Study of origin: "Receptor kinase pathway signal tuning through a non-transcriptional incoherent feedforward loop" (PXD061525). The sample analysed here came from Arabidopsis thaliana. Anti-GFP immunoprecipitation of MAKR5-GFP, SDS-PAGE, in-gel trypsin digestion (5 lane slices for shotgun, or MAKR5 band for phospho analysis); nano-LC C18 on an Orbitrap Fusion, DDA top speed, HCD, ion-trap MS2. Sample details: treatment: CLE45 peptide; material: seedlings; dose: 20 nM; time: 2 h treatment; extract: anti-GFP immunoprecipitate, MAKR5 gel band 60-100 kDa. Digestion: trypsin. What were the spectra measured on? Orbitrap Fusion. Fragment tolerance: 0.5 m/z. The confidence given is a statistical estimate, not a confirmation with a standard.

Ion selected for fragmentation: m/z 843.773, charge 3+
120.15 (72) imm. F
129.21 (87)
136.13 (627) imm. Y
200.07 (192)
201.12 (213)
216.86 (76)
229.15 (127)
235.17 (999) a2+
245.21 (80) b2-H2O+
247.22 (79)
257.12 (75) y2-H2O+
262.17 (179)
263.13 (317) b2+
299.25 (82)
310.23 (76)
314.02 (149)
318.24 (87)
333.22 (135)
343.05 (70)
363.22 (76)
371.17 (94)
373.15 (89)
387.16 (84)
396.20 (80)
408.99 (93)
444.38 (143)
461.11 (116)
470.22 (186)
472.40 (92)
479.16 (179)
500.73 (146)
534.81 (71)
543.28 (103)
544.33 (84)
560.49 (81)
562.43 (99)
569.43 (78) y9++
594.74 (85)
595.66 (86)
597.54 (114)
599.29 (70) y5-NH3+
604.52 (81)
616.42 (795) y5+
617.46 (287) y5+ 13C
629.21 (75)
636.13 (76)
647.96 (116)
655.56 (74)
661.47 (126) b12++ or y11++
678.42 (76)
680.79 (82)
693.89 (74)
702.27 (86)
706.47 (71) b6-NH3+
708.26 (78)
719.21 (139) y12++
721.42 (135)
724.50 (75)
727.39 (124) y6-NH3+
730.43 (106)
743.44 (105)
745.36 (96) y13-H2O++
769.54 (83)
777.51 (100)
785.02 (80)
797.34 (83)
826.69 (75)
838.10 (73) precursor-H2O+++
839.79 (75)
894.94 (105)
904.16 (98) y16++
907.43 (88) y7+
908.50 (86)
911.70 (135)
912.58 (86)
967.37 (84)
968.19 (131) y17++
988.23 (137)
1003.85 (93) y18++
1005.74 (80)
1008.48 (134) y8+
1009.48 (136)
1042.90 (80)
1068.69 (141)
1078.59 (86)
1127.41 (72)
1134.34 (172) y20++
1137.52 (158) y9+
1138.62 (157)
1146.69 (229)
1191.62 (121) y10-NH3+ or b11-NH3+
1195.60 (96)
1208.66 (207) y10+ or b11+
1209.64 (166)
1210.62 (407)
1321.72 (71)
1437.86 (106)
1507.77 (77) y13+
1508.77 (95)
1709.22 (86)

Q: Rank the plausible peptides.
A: YVFNAQVSLADLAETYQPPFKK
Reliability: almost certain, 99%

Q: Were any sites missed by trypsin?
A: The chain stayed uncut after K21, which makes 1.

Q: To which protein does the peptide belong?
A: Probable beta-D-xylosidase 7 (BXL7, Q9SGZ5), residues 225 to 246; it is shared, with other genes numbering 2.

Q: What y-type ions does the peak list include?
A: y5, y7, y8, y9, y12, y13, y16, y17, y18 and y20.

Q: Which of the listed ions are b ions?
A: b2.